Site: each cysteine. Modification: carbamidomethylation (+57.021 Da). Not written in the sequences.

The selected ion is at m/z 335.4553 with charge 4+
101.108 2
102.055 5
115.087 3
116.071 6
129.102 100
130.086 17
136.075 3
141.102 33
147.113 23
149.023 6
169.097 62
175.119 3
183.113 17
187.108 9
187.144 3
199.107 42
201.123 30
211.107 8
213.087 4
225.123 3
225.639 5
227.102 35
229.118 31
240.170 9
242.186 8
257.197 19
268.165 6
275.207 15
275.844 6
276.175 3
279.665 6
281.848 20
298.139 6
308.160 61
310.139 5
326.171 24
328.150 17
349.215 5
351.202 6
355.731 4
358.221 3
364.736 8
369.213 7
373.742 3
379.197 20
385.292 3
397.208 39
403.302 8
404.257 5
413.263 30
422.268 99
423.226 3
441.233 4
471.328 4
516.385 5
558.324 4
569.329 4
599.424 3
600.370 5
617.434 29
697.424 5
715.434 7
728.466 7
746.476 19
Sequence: EVPAVPETLKKK (0.99)
Molecular formula: C61H107N15O18; Precursor mass error: +0.2 ppm; Cleavages seen: 10 of 11; From protein: Large ribosomal subunit protein uL30 (RPL7, P18124); Taxon: Homo sapiens; Neutral mass: 1337.792 Da
Marked peaks:
101.108 2 immonium K
102.055 5 a1
115.087 3 n/a
116.071 6 n/a
129.102 100 y1-H2O
130.086 17 y1-NH3
136.075 3 n/a
141.102 33 internal PA-CO
147.113 23 y1
149.023 6 n/a
169.097 62 internal PA
175.119 3 n/a
183.113 17 n/a
187.108 9 n/a
187.144 3 n/a
199.107 42 internal PE-CO
201.123 30 a2
211.107 8 b2-H2O
213.087 4 n/a
225.123 3 n/a
225.639 5 n/a
227.102 35 internal PE
229.118 31 b2
240.170 9 n/a
242.186 8 internal LK
257.197 19 y2-H2O
268.165 6 internal VPA
275.207 15 y2
275.844 6 n/a
276.175 3 n/a
279.665 6 n/a
281.848 20 y7+++
298.139 6 n/a
308.160 61 b3-H2O
310.139 5 internal PET-H2O
326.171 24 b3
328.150 17 internal PET
349.215 5 n/a
351.202 6 n/a
355.731 4 n/a
358.221 3 n/a
364.736 8 y6-H2O++
369.213 7 a4
373.742 3 y6++
379.197 20 b4-H2O
385.292 3 y3-H2O
397.208 39 b4
403.302 8 y3
404.257 5 n/a
413.263 30 y7-H2O++
422.268 99 y7++
423.226 3 n/a
441.233 4 internal PETL
471.328 4 internal TLKK
516.385 5 y4
558.324 4 n/a
569.329 4 internal PETLK
599.424 3 y5-H2O
600.370 5 n/a
617.434 29 y5
697.424 5 internal PETLKK
715.434 7 n/a
728.466 7 y6-H2O
746.476 19 y6

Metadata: The biological source of the sample is Homo sapiens. Sample conditions: method: strong cation exchange fractionation; extract: strong cation exchange peptide fraction; fraction: SCX fraction 5. Protease used: trypsin. Fragmentation type: HCD.